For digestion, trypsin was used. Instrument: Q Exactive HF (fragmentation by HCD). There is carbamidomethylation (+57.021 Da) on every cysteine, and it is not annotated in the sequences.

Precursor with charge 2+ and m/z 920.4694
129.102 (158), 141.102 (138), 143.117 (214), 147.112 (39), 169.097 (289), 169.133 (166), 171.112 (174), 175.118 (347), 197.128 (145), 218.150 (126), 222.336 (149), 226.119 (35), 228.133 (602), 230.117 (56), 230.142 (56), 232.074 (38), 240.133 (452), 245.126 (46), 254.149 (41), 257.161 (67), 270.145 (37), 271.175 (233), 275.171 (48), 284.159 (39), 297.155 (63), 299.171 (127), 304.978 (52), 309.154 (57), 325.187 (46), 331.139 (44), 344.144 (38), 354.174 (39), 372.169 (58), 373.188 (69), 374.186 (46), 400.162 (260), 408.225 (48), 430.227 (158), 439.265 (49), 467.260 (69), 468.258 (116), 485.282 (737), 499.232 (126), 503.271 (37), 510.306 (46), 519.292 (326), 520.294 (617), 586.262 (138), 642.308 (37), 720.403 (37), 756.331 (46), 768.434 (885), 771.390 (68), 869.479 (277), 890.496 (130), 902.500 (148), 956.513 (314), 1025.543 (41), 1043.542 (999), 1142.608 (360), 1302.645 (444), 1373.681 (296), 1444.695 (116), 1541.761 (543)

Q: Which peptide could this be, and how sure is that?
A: GIGAPAACVSSTPSVPAAAR
Chance of being right: 99%

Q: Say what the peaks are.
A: int. AP-CO at 141.102, a(2) at 143.117, int. AP at 169.097, int. VP-CO at 169.133, b(2) at 171.112, y(1) at 175.118, int. VP at 197.128, int. GAP at 226.119, b(3) at 228.133, int. AC at 232.074, int. APA at 240.133, a(4) at 271.175, int. PSV at 284.159, int. GAPA at 297.155, b(4) at 299.171, int. ACV at 331.139, int. PAAC at 400.162, a(6) at 439.265, b(6) at 467.260, y(5)-NH3 at 468.258, y(5) at 485.282, int. PAACV at 499.232, int. PAACVS at 586.262, y(8) at 768.434, y(16)^2+ at 771.390, y(9) at 869.479, y(10) at 956.513, y(11)-H2O at 1025.543, y(11) at 1043.542, y(12) at 1142.608, y(13) at 1302.645, y(14) at 1373.681, y(16) at 1541.761